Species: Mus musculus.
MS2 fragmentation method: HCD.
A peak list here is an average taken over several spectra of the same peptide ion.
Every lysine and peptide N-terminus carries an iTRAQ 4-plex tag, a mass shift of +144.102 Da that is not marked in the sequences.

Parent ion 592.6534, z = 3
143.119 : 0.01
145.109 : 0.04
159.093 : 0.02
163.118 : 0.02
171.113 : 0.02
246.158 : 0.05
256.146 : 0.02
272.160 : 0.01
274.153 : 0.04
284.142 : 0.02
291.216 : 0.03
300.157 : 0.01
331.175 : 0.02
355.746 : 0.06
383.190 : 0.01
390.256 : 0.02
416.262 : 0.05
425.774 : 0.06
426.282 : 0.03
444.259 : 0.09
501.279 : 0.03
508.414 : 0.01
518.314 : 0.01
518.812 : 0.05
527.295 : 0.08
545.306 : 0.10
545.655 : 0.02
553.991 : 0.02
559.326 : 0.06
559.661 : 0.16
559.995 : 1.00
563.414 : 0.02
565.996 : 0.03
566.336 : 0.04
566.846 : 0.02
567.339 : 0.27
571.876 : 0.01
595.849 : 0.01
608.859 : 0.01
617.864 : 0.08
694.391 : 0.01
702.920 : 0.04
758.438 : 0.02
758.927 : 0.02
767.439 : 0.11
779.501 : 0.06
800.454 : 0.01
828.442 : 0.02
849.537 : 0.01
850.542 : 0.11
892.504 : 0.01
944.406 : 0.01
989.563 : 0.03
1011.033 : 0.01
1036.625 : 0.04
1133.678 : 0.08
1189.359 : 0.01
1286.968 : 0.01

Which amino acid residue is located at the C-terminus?
Residue: lysine (K).

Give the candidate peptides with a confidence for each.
{"EGITPWAS[Phospho]FKK": 0.99}

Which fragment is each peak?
{"y1 +K": 291.216, "y2 +K": 563.414, "y3^2 +F": 355.746, "b1 +E": 274.153, "b2 +G": 331.175, "b3 +I": 444.259, "b4 +T": 545.306, "b6 +PW": 828.442, "y4-98": 779.501, "y4-98^2": 390.256, "y5-98": 850.542, "y5-98^2": 425.774, "y6-98": 1036.625, "y6-98^2": 518.812, "y7-98": 1133.678, "y7-98^2": 567.339, "y8-98^2": 617.864, "y10-98^2": 702.920, "b4-18": 527.295, "b10-98^2": 694.391, "a1": 246.158, "a3": 416.262, "a6": 800.454, "p-98^3": 559.995, "internal GI-28": 143.119, "internal GI": 171.113, "internal PW-28": 256.146, "internal GIT": 272.160, "internal PW": 284.142, "immonium W": 159.093, "cleaved tag": 145.109, "y5-98^2 isotope": 426.282}